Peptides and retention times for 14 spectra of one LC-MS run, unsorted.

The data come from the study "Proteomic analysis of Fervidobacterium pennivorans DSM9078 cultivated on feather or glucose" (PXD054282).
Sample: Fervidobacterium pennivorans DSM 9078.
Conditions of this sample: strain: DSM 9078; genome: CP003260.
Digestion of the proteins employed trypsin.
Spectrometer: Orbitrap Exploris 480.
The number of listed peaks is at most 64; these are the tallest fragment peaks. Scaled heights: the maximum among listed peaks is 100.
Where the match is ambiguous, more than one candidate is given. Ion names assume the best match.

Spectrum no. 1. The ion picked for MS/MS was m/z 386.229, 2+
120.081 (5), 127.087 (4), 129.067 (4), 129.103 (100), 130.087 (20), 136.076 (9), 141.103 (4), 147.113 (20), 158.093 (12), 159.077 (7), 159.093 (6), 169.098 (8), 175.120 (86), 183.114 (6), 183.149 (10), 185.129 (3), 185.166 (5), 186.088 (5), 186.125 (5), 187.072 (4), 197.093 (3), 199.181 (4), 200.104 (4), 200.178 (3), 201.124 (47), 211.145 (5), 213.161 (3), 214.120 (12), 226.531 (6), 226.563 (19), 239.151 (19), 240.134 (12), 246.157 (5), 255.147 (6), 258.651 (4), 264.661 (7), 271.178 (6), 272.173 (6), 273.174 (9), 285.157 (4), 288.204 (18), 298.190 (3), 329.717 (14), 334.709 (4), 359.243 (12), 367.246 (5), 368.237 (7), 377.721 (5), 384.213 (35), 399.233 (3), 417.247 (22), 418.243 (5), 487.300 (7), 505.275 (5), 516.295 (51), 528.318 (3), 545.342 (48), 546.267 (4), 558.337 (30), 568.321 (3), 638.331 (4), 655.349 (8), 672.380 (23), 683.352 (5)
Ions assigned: 175.120 is y1; 246.157 is y2; 359.243 is y3; 487.300 is y4; 558.337 is y5; 672.380 is y6; 214.120 is b2; 285.157 is b3; 158.093 is y1-NH3; 655.349 is y6-NH3; 197.093 is b2-NH3; 186.125 is a2
Top candidate: VNAQLAR, probability 90%
Elution time: 18.5 minutes

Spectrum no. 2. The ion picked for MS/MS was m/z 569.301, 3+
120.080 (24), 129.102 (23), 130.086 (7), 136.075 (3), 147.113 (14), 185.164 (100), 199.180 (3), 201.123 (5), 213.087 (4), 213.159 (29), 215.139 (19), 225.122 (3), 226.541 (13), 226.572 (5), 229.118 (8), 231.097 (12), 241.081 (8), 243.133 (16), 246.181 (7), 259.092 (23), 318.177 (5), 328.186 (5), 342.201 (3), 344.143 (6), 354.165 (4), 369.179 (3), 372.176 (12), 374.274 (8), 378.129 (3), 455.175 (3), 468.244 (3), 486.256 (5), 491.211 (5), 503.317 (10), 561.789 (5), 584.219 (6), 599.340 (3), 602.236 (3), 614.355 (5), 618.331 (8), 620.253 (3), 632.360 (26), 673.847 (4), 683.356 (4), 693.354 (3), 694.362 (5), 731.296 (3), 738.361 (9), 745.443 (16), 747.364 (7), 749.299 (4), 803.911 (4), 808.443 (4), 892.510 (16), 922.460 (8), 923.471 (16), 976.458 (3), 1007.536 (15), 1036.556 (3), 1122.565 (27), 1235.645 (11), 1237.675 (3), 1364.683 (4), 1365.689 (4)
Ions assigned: 147.113 is y1; 246.181 is y2; 374.274 is y3; 503.317 is y4; 632.360 is y5; 745.443 is y6; 892.510 is y7; 1007.536 is y8; 1122.565 is y9; 561.789 is y9²⁺; 1235.645 is y10; 618.331 is y10²⁺; 1364.683 is y11; 747.364 is y12²⁺; 803.911 is y13²⁺; 213.159 is b2; 342.201 is b3; 129.102 is y1-H2O; 130.086 is y1-NH3; 614.355 is y5-H2O; 673.847 is y11-H2O²⁺; 738.361 is y12-H2O²⁺; 185.164 is a2; 201.123 is int. LD-CO; 215.139 is int. LE-CO; 225.122 is int. LE-H2O; 229.118 is int. LD; 231.097 is int. EE-CO; 241.081 is int. EE-H2O; 243.133 is int. LE; 259.092 is int. EE; 344.143 is int. LDD; 354.165 is int. LEE-H2O; 372.176 is int. LEE; 378.129 is int. DDF; 486.256 is int. EEKV; 491.211 is int. LDDF; 120.080 is imm. F; 1365.689 is y11+i
Top candidate: VLEELDDFIEEKVK, probability 99%
Elution time: 82.5 minutes

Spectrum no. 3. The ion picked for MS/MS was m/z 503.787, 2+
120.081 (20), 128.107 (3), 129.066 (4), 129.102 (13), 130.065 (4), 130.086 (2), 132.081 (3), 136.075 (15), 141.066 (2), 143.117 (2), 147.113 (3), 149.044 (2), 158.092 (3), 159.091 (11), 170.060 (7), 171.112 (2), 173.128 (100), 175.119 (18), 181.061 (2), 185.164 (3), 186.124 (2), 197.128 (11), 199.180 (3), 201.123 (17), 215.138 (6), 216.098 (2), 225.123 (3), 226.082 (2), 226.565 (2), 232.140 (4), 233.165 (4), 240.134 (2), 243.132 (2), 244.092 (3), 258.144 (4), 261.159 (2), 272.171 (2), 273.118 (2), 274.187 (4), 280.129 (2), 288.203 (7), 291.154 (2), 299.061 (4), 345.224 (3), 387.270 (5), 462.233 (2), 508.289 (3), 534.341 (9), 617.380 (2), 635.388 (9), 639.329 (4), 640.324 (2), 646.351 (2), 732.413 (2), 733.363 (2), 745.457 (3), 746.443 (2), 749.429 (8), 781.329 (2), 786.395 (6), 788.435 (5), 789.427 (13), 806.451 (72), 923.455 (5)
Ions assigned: 175.119 is y1; 274.187 is y2; 387.270 is y3; 534.341 is y4; 635.388 is y5; 749.429 is y6; 806.451 is y7; 201.123 is b2; 258.144 is b3; 158.092 is y1-NH3; 617.380 is y5-H2O; 788.435 is y7-H2O; 789.427 is y7-NH3; 240.134 is b3-H2O; 173.128 is a2; 143.117 is int. LG-CO; 171.112 is int. LG; 216.098 is int. NT; 233.165 is int. FL-CO; 261.159 is int. FL; 273.118 is int. GNT; 120.081 is imm. F
Top candidate: SLGNTFLVR, probability 99%
Elution time: 56.8 minutes

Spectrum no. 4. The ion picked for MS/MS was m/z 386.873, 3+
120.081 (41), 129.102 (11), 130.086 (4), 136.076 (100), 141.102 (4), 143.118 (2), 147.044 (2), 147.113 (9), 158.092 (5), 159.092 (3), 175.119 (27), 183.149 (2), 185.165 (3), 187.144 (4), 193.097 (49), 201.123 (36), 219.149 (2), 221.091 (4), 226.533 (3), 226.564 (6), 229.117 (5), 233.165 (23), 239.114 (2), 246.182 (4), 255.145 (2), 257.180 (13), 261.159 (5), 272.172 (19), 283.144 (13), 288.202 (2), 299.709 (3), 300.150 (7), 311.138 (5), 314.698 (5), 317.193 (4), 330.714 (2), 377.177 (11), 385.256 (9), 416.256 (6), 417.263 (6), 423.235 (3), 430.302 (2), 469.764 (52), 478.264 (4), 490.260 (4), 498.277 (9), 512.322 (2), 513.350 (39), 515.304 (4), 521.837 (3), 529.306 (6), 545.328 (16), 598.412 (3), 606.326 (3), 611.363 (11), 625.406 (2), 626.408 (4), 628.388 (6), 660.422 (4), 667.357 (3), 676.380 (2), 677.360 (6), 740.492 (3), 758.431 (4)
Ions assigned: 175.119 is y1; 272.172 is y2; 515.304 is y4; 628.388 is y5; 314.698 is y5²⁺; 469.764 is y7²⁺; 221.091 is b2; 158.092 is y1-NH3; 255.145 is y2-NH3; 498.277 is y4-NH3; 611.363 is y5-NH3; 758.431 is y6-NH3; 193.097 is a2; 201.123 is int. LS; 233.165 is int. FL-CO; 261.159 is int. FL; 283.144 is int. YF-CO; 311.138 is int. YF; 120.081 is imm. F; 136.076 is imm. Y
Top candidate: GYYFLSRPR, probability 99%
Elution time: 44.3 minutes

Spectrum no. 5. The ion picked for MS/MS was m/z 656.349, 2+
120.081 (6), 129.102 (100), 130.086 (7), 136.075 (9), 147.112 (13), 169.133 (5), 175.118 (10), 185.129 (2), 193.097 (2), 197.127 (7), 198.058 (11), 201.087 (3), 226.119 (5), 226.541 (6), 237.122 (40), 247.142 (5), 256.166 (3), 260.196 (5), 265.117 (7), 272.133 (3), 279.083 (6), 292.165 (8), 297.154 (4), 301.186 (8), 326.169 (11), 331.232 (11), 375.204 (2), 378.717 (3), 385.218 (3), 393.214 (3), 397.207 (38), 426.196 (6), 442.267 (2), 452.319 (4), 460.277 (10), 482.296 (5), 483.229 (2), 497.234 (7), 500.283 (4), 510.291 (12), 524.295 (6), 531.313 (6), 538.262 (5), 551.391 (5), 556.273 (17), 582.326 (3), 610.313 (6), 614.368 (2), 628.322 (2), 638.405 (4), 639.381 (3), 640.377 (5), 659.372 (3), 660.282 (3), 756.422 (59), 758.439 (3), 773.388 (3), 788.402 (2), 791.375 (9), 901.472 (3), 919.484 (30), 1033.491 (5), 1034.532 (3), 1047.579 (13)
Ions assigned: 147.112 is y1; 260.196 is y2; 331.232 is y3; 460.277 is y4; 531.313 is y5; 659.372 is y6; 756.422 is y7; 378.717 is y7²⁺; 919.484 is y8; 1047.579 is y9; 524.295 is y9²⁺; 265.117 is b2; 393.214 is b3; 556.273 is b4; 129.102 is y1-H2O; 130.086 is y1-NH3; 442.267 is y4-H2O; 901.472 is y8-H2O; 375.204 is b3-H2O; 538.262 is b4-H2O; 237.122 is a2; 185.129 is int. AL; 201.087 is int. AE; 226.119 is int. PQ; 292.165 is int. YK; 297.154 is int. PQA; 426.196 is int. PQAE; 497.234 is int. PQAEA; 610.313 is int. PQAEAL; 136.075 is imm. Y
Top candidate: TYKYPQAEALK, probability 99%
Elution time: 29.2 minutes

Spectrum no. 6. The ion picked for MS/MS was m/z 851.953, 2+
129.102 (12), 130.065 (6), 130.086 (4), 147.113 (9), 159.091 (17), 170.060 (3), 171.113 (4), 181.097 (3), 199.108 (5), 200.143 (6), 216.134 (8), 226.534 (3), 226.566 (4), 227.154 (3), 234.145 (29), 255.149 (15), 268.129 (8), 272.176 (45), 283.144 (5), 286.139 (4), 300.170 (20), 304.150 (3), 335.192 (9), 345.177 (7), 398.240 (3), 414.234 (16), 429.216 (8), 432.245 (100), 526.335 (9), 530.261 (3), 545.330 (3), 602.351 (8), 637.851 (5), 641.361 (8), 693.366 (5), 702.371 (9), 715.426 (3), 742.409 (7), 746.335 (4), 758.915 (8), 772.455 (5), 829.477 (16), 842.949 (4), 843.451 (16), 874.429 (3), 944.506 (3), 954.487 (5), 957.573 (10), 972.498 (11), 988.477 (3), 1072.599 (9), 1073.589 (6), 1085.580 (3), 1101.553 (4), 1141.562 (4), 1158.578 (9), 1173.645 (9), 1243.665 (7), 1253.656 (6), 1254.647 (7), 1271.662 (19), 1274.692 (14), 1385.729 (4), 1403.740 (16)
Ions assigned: 147.113 is y1; 234.145 is y2; 335.192 is y3; 432.245 is y4; 545.330 is y5; 602.351 is y6; 772.455 is y8; 829.477 is y9; 957.573 is y10; 1072.599 is y11; 1173.645 is y12; 1274.692 is y13; 637.851 is y13²⁺; 1403.740 is y14; 702.371 is y14²⁺; 758.915 is y15²⁺; 300.170 is b2; 429.216 is b3; 530.261 is b4; 746.335 is b6; 874.429 is b7; 988.477 is b9; 1101.553 is b10; 1158.578 is b11; 1271.662 is b12; 129.102 is y1-H2O; 130.086 is y1-NH3; 216.134 is y2-H2O; 414.234 is y4-H2O; 1385.729 is y14-H2O; 693.366 is y14-H2O²⁺; 1141.562 is b11-NH3; 1253.656 is b12-H2O; 1254.647 is b12-NH3; 272.176 is a2; 1243.665 is a12; 842.949 is precursor-H2O²⁺; 171.113 is int. GL; 181.097 is int. PT-H2O; 199.108 is int. PT; 268.129 is int. PTS-H2O; 286.139 is int. PTS; 345.177 is int. TDK; 159.091 is imm. W
Top candidate: WLETTDKGGLGIPTSK, probability 99%
Elution time: 56.6 minutes

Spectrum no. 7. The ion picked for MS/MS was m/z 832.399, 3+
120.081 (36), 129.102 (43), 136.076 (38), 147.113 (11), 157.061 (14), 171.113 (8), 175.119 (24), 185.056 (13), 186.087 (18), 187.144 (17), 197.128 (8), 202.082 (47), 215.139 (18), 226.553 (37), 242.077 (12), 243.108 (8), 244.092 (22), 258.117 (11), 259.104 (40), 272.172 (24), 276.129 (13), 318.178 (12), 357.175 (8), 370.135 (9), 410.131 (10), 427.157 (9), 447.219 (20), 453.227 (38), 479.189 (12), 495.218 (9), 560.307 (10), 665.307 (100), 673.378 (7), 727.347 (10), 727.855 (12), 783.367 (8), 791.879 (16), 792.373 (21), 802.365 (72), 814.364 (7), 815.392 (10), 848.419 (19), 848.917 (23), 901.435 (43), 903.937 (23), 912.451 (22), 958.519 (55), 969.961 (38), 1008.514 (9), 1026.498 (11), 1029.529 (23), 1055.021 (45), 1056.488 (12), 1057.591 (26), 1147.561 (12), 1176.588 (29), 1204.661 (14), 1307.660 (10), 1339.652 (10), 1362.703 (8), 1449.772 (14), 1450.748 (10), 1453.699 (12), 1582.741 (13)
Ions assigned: 175.119 is y1; 453.227 is y3; 665.307 is y5; 802.365 is y6; 901.435 is y7; 1029.529 is y8; 1176.588 is y9; 1339.652 is y10; 1453.699 is y11; 727.347 is y11²⁺; 1582.741 is y12; 791.879 is y12²⁺; 848.419 is y13²⁺; 912.451 is y14²⁺; 969.961 is y15²⁺; 1026.498 is y16²⁺; 1055.021 is y17²⁺; 1147.561 is y19²⁺; 202.082 is b2; 259.104 is b3; 783.367 is y12-NH3²⁺; 903.937 is y14-NH3²⁺; 185.056 is b2-NH3; 242.077 is b3-NH3; 370.135 is b4-NH3; 427.157 is b5-NH3; 171.113 is int. GL; 186.087 is int. GQ; 243.108 is int. GQG; 244.092 is int. DQ; 357.175 is int. LDQ; 120.081 is imm. F; 136.076 is imm. Y; 727.855 is y11²⁺+i; 792.373 is y12²⁺+i; 848.917 is y13²⁺+i
Top candidate: SNGQGLDQLENYFKVHPDFMR, probability 99%
Elution time: 85.1 minutes

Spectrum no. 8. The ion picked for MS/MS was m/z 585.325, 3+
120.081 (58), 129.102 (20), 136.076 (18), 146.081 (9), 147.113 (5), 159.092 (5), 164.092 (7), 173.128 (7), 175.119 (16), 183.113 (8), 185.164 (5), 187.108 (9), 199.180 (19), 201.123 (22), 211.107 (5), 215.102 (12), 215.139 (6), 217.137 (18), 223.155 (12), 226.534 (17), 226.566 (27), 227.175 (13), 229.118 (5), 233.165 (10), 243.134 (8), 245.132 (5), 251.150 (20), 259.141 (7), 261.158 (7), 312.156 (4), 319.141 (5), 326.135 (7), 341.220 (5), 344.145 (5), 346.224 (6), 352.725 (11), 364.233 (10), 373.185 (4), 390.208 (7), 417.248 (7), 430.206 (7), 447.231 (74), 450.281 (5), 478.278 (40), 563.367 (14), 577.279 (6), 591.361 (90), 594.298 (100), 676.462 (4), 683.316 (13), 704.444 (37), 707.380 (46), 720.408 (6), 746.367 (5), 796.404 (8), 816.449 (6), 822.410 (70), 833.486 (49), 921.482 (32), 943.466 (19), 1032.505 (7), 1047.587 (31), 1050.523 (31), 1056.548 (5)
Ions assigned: 175.119 is y1; 390.208 is y3; 447.231 is y4; 594.298 is y5; 707.380 is y6; 822.410 is y7; 921.482 is y8; 1050.523 is y9; 251.150 is b2; 364.233 is b3; 478.278 is b4; 591.361 is b5; 704.444 is b6; 352.725 is b6²⁺; 833.486 is b7; 417.248 is b7²⁺; 1047.587 is b9; 259.141 is y2-NH3; 373.185 is y3-NH3; 430.206 is y4-NH3; 1032.505 is y9-H2O; 346.224 is b3-H2O; 223.155 is a2; 450.281 is a4; 563.367 is a5; 187.108 is int. VD-CO; 199.180 is int. LL-CO; 201.123 is int. EV-CO; 211.107 is int. EV-H2O; 215.102 is int. VD; 215.139 is int. LE-CO; 227.175 is int. LL; 229.118 is int. EV; 233.165 is int. LF-CO; 243.134 is int. LE; 261.158 is int. LF; 319.141 is int. FGN; 326.135 is int. EVD-H2O; 341.220 is int. LLN; 344.145 is int. EVD; 120.081 is imm. F
Top candidate: HLLNLLEVDLFGNTR, probability 99%
Elution time: 97.8 minutes

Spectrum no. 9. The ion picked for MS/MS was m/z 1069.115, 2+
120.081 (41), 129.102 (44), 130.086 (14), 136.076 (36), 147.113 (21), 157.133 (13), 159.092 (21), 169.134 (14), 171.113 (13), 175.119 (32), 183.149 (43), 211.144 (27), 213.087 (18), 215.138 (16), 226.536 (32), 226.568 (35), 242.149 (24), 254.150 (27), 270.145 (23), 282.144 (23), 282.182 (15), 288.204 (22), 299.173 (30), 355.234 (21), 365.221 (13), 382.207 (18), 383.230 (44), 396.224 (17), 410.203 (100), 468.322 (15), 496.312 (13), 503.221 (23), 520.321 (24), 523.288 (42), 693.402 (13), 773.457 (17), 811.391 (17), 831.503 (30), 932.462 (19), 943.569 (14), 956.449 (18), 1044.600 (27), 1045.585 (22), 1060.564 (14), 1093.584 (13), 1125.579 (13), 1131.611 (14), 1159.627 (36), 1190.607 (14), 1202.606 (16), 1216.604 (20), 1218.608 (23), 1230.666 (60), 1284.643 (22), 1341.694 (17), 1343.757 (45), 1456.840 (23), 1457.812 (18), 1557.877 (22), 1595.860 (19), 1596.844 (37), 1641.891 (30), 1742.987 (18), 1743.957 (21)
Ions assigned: 175.119 is y1; 773.457 is y7; 943.569 is y9; 1044.600 is y10; 1159.627 is y11; 1230.666 is y12; 1343.757 is y13; 1456.840 is y14; 1557.877 is y15; 1742.987 is y17; 282.182 is b3; 157.133 is a2; 299.173 is int. IGQ; 396.224 is int. PIGQ
Top candidate: ALPIGQTLLADTGIGLESLVR, probability 99%
Elution time: 99.2 minutes

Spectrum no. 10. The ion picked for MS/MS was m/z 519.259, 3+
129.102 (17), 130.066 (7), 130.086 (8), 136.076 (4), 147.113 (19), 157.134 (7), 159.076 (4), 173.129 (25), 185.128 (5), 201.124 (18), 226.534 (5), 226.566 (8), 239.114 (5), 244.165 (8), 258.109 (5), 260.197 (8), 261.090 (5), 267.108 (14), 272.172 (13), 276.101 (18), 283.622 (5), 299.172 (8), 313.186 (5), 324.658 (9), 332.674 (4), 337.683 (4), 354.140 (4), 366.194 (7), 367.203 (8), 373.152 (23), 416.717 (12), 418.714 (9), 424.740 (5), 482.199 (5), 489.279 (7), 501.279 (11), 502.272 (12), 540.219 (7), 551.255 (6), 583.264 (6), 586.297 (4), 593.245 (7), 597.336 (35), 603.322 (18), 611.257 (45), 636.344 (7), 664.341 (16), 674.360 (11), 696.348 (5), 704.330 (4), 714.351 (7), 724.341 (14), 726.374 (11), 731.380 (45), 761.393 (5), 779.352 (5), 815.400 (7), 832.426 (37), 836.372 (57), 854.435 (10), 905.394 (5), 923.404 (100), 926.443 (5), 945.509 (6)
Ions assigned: 147.113 is y1; 489.279 is y4; 603.322 is y5; 674.360 is y6; 337.683 is y6²⁺; 731.380 is y7; 366.194 is y7²⁺; 832.426 is y8; 416.717 is y8²⁺; 945.509 is y9; 267.108 is b2; 354.140 is b3; 540.219 is b4; 611.257 is b5; 724.341 is b6; 129.102 is y1-H2O; 130.086 is y1-NH3; 130.066 is y2-NH3²⁺; 586.297 is y5-NH3; 714.351 is y7-NH3; 815.400 is y8-NH3; 593.245 is b5-H2O; 239.114 is a2; 583.264 is a5; 696.348 is a6
Top candidate: HESWALTGANGREK, probability 99%
Elution time: 22.9 minutes

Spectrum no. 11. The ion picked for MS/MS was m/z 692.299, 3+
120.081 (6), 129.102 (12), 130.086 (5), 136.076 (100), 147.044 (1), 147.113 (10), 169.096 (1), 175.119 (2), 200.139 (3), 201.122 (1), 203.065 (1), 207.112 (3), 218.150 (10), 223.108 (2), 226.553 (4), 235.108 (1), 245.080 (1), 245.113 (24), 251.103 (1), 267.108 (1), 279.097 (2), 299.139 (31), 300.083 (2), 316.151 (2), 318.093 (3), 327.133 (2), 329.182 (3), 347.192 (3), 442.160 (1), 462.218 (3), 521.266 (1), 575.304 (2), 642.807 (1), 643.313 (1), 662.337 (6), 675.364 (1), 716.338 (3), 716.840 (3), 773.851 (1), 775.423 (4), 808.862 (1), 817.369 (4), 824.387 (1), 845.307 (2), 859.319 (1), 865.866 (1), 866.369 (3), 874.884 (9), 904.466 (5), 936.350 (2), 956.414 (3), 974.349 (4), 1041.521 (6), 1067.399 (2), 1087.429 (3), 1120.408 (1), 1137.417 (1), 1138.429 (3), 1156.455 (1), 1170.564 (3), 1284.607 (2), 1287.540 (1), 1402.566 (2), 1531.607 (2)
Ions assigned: 147.113 is y1; 218.150 is y2; 347.192 is y3; 462.218 is y4; 575.304 is y5; 662.337 is y6; 775.423 is y7; 904.466 is y8; 1041.521 is y9; 521.266 is y9²⁺; 1170.564 is y10; 1284.607 is y11; 642.807 is y11²⁺; 716.338 is y12²⁺; 773.851 is y13²⁺; 817.369 is y14²⁺; 874.884 is y15²⁺; 956.414 is y16²⁺; 327.133 is b2; 442.160 is b3; 129.102 is y1-H2O; 130.086 is y1-NH3; 200.139 is y2-H2O; 201.122 is y2-NH3; 329.182 is y3-H2O; 808.862 is y14-NH3²⁺; 866.369 is y15-NH3²⁺; 299.139 is a2; 203.065 is int. DS; 251.103 is int. YD-CO; 267.108 is int. EH; 279.097 is int. YD; 300.083 is int. DSD-H2O; 316.151 is int. SLD; 318.093 is int. DSD; 120.081 is imm. F; 136.076 is imm. Y; 643.313 is y11²⁺+i; 716.840 is y12²⁺+i
Top candidate: YYDSDFNEHEISLDEAK, probability 99%
Elution time: 57.8 minutes

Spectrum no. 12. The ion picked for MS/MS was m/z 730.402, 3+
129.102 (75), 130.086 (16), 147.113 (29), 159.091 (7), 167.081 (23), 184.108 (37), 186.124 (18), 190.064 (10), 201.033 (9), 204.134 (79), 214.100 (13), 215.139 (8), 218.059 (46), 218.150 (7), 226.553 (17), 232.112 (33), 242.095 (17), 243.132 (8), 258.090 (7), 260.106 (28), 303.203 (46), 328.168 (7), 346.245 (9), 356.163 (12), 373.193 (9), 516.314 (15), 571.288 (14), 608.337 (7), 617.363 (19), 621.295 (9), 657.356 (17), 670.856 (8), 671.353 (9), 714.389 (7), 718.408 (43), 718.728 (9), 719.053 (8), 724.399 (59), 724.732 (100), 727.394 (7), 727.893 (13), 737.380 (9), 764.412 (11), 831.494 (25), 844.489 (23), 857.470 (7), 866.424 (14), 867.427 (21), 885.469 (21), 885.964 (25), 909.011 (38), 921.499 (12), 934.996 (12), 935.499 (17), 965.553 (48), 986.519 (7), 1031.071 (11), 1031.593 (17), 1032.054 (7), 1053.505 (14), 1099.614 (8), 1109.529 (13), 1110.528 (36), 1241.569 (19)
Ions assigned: 147.113 is y1; 204.134 is y2; 303.203 is y3; 516.314 is y6; 617.363 is y7; 718.408 is y8; 831.494 is y9; 844.489 is y17²⁺; 909.011 is y18²⁺; 965.553 is y19²⁺; 1031.071 is y20²⁺; 260.106 is b2; 373.193 is b3; 129.102 is y1-H2O; 130.086 is y1-NH3; 186.124 is y2-H2O; 242.095 is b2-H2O; 356.163 is b3-NH3; 571.288 is b10-NH3²⁺; 670.856 is b12-H2O²⁺; 727.394 is b13-H2O²⁺; 727.893 is b13-NH3²⁺; 885.469 is b17-H2O²⁺; 885.964 is b17-NH3²⁺; 934.996 is b18-H2O²⁺; 935.499 is b18-NH3²⁺; 232.112 is a2; 724.399 is precursor-H2O³⁺; 724.732 is precursor-NH3³⁺; 215.139 is int. IT; 243.132 is int. IE; 671.353 is b12-H2O²⁺+i
Top candidate: QMIESLKRGDTVITTGGVVGK, probability 99%
Elution time: 49.3 minutes

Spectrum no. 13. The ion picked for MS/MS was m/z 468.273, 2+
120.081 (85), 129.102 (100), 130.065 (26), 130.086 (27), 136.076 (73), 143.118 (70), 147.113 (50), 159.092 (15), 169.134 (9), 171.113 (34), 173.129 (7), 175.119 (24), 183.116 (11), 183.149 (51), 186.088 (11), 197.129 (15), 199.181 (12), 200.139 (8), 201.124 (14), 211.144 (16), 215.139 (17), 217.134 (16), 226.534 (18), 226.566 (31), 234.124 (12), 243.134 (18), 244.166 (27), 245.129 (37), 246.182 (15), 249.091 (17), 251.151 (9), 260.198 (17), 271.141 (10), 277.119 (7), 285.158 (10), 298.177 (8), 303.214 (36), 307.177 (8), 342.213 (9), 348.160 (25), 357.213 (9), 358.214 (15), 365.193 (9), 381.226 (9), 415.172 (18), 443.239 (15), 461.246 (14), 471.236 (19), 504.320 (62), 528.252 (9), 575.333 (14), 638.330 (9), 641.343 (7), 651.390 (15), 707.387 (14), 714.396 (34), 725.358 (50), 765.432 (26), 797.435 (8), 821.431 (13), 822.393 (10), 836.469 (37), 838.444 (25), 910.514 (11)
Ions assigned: 147.113 is y1; 260.198 is y2; 504.320 is y4; 651.390 is y5; 765.432 is y6; 836.469 is y7; 171.113 is b2; 285.158 is b3; 129.102 is y1-H2O; 130.086 is y1-NH3; 143.118 is a2; 358.214 is int. PFI; 120.081 is imm. F
Top candidate: VANFPFIK, probability 99%
Elution time: 69.0 minutes

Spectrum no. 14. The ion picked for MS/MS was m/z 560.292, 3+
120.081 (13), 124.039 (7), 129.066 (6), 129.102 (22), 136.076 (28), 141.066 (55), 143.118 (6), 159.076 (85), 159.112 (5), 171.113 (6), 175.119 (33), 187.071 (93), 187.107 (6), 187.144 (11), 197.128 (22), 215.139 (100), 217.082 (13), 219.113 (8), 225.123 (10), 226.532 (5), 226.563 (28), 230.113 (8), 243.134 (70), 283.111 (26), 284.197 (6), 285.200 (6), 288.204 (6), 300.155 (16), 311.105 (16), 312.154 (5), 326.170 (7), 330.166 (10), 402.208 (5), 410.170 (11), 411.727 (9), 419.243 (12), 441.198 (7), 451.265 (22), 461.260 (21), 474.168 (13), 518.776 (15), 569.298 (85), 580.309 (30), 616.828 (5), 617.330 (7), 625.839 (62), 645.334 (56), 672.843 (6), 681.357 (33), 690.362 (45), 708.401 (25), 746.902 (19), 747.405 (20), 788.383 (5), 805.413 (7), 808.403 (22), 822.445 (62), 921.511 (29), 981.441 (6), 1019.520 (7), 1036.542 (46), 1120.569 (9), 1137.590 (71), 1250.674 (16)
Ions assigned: 175.119 is y1; 288.204 is y2; 451.265 is y3; 580.309 is y4; 708.401 is y5; 822.445 is y6; 411.727 is y6²⁺; 921.511 is y7; 461.260 is y7²⁺; 1036.542 is y8; 518.776 is y8²⁺; 1137.590 is y9; 569.298 is y9²⁺; 1250.674 is y10; 625.839 is y10²⁺; 690.362 is y11²⁺; 746.902 is y12²⁺; 187.071 is b2; 300.155 is b3; 805.413 is y6-NH3; 1019.520 is y8-NH3; 1120.569 is y9-NH3; 617.330 is y10-NH3²⁺; 681.357 is y11-H2O²⁺; 159.076 is a2; 187.144 is int. IT-CO; 197.128 is int. IT-H2O; 215.139 is int. IT; 217.082 is int. TD; 225.123 is int. EL-H2O; 243.134 is int. EL; 312.154 is int. ITD-H2O; 330.166 is int. ITD; 136.076 is imm. Y; 747.405 is y12²⁺+i
Top candidate: GELEITDVNKEYLR, probability 99%
Elution time: 57.5 minutes